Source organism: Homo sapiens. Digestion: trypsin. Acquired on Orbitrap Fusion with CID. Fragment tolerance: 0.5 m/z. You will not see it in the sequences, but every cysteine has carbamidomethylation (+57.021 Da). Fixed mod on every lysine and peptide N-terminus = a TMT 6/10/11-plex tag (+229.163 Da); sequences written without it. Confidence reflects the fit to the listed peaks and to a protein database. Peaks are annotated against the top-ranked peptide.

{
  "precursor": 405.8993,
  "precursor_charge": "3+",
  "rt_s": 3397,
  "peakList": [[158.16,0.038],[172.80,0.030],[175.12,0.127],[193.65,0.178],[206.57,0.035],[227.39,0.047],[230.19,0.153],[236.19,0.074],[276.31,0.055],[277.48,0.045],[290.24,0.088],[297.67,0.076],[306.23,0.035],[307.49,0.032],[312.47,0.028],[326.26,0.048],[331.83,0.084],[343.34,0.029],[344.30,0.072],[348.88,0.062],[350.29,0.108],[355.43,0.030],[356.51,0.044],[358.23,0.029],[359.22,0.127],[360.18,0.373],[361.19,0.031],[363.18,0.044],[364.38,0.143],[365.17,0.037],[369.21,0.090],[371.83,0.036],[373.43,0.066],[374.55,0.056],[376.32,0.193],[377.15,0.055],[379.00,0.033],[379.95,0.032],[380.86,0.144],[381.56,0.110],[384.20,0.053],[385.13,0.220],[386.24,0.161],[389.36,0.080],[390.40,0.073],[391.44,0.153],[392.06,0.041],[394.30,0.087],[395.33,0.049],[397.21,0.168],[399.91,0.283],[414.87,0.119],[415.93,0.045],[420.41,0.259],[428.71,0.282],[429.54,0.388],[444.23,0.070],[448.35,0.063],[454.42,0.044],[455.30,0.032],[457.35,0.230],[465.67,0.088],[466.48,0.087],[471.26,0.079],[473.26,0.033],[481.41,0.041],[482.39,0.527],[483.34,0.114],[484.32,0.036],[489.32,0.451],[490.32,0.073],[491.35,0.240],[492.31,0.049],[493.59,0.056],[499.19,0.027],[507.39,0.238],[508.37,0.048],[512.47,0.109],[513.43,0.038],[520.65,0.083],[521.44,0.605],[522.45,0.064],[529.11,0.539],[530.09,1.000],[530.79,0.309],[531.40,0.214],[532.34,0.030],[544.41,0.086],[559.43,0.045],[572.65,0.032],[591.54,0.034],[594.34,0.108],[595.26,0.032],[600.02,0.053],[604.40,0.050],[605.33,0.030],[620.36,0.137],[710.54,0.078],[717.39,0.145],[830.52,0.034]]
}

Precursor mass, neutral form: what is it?
With 1.00728 as the proton mass, (m/z − 1.00728) × 3 = 1214.676 Da.

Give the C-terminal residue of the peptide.
R, that is, arginine.

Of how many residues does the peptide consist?
It contains 8 residues.

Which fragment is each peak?
175.12 [y1], 360.18 [y3], 489.32 [y4], 620.36 [y5], 717.39 [y6], 359.22 [y6^2], 830.52 [y7], 193.65 [b1^2], 364.38 [b4^2], 428.71 [b5^2], 457.35 [b6^2], 521.44 [b7^2], 482.39 [b2-NH3], 512.47 [b7-H2O^2], 399.91 [p-H2O^3], 361.19 [y3 iso1], 483.34 [b2-NH3 iso1], 490.32 [y4 iso1]

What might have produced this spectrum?
1. RIPMEGQR, 99%

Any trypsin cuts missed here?
Yes; the enzyme missed 1, after R1.

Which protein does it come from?
Myosin light chain kinase, smooth muscle (MYLK, Q15746), residues 402 to 409.